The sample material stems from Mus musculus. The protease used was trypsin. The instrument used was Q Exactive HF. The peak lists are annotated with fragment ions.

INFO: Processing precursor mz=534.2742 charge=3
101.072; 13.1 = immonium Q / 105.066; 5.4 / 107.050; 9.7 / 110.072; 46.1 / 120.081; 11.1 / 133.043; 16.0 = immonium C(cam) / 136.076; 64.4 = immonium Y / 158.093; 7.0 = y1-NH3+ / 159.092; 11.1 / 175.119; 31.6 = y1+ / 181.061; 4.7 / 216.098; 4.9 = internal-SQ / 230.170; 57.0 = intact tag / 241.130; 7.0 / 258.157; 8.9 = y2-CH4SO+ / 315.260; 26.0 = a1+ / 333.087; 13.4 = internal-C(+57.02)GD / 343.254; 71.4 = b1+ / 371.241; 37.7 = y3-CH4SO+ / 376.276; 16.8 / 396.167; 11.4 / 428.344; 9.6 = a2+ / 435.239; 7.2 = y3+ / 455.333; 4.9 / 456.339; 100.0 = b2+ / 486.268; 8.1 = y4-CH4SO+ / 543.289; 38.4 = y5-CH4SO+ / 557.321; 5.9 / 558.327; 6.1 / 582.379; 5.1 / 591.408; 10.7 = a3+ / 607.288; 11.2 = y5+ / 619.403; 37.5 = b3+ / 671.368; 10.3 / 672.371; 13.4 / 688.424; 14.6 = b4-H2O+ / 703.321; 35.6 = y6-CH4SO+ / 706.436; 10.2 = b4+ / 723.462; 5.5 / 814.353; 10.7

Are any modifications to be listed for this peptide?
Yes. On the peptide: a TMT 6/10/11-plex tag on the N-terminus, carbamidomethylation on C6 and oxidation on M10.

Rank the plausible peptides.
(+229.16)-ILYSQC(+57.02)GDLM(+15.99)R [99%]

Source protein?
Myosin light chain 6B (Myl6b, Q8CI43), residues 83 to 93.

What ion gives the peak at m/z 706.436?
m/z 706.436 is labelled b4+, which refers to the first 4 residues (ILYS), charge 1+.

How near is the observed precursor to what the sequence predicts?
We calculate m/z 534.2723, so the error is +3.5 ppm.